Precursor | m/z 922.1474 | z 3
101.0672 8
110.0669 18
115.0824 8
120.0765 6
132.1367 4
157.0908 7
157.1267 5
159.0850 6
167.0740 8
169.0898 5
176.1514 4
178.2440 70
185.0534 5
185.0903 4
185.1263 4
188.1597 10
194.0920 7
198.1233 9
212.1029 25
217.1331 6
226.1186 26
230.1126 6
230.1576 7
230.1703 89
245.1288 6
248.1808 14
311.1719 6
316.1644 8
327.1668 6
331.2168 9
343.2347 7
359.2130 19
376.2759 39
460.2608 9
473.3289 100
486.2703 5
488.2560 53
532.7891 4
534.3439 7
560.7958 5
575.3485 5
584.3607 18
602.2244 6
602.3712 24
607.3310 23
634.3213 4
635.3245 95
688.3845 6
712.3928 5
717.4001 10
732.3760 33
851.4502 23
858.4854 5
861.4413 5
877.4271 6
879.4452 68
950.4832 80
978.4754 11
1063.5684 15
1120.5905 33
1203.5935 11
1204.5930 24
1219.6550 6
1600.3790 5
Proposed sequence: [TMT6plex]-EEFPFALGVQTLPQTC[Carbamidomethyl]DEPK[TMT6plex] (confidence 99%)
Modifications: a TMT 6/10/11-plex tag on the N-terminus, carbamidomethylation on C16 and a TMT 6/10/11-plex tag on K20
Precursor mass error: +0.3 ppm
Intensity explained: 76%
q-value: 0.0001
Source protein: Alpha-2-macroglobulin (A2M, P01023)
Taxon: Homo sapiens
Measured neutral mass: 2763.420 Da
Peak assignments:
376.2759 → y1
473.3289 → y2
602.3712 → y3
717.4001 → y4
877.4271 → y5
978.4754 → y6
1203.5935 → y8
359.2130 → b1
488.2560 → b2
635.3245 → b3
732.3760 → b4
879.4452 → b5
950.4832 → b6
1063.5684 → b7
1120.5905 → b8
1219.6550 → b9
584.3607 → y3-H2O
861.4413 → b5-H2O
331.2168 → a1
460.2608 → a2
607.3310 → a3
851.4502 → a5
198.1233 → int PQ-CO
212.1029 → int QT-H2O
217.1331 → int FP-CO
226.1186 → int PQ
230.1126 → int QT
245.1288 → int FP
316.1644 → int PFA
327.1668 → int PQT
486.2703 → int PFALG
602.2244 → int PQTC[Carbamidomethyl]D
230.1703 → cleaved tag

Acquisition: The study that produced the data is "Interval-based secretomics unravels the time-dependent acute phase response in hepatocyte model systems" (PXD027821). The sample comes from Homo sapiens. Recorded for this sample: material: secretome (cell culture supernatant). Digestion: trypsin. Measured on Q Exactive.